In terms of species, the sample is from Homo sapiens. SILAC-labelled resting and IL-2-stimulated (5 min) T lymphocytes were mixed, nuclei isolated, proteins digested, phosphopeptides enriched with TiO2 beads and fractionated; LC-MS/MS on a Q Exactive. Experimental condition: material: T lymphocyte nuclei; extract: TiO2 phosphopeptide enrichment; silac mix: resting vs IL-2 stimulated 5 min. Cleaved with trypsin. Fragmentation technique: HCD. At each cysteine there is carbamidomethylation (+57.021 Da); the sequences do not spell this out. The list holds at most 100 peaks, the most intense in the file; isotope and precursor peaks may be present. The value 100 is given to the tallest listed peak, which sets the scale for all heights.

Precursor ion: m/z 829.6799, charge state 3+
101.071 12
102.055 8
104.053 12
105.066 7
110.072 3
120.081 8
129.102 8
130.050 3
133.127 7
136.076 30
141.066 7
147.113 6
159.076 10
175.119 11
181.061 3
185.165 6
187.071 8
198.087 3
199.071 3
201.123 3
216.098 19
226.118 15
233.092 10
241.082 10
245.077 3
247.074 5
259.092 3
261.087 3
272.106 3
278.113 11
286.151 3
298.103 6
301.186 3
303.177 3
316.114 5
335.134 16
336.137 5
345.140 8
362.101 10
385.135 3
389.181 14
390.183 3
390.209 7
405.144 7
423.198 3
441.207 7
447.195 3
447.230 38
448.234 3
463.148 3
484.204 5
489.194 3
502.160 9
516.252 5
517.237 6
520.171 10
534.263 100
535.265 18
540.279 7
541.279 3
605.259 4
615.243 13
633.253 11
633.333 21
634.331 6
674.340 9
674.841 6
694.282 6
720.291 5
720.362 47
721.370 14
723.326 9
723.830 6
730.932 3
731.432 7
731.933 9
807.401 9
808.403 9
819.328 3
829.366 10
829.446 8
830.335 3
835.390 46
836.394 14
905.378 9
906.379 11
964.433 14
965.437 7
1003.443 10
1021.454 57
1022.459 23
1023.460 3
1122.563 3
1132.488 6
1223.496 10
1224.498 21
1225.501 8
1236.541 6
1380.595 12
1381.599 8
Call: GTMDDISQEEGSSQGEDSVSGSQR via the M+1 peak (prob. 90%)
PTMs: none
Theoretical neutral mass: 2485.0147 Da
Cleavages seen: 17 of 23
Protein match: Structural maintenance of chromosomes protein 1A (SMC1A, Q14683)
Residues: 945-968
Protein's organism: Homo sapiens
Stretches of unproven order: G1-T2, M3-D4, Q8-E10, G11-S12, S13-Q14
Peak assignments: imm Q (101.07), imm E (102.06), imm M (104.05), b2-H2O (141.07), b2 (159.08), y1 (175.12), int EG (187.07), int SQ-H2O (198.09), int IS (201.12), int SQ (216.10), int EE-H2O (241.08), int ED (245.08), int MD (247.07), int EE (259.09), b3-H2O (272.11), y2-NH3 (286.15), int EEG-H2O (298.10), y2 (303.18), int EEG (316.11), int SQE (345.14), int MDD (362.10), y3 (390.21), b4 (405.14), y4 (447.23), y4 isotope (448.23), int TMDD (463.15), b5-H2O (502.16), y5-H2O (516.25), y5-NH3 (517.24), b5 (520.17), y5 (534.26), y5 isotope (535.27), a6 (605.26), b6-H2O (615.24), b6 (633.25), y6 (633.33), y6 isotope (634.33), b7 (720.29), y7 (720.36), y7 isotope (721.37), y8 (835.39), y8 isotope (836.39), y9 (964.43), y9 isotope (965.44), y10-H2O (1003.44), y10 (1021.45), y10 isotope (1022.46), y10 2nd isotope (1023.46), y11-NH3 (1132.49), y12 (1236.54), y14 (1380.60), y14 isotope (1381.60)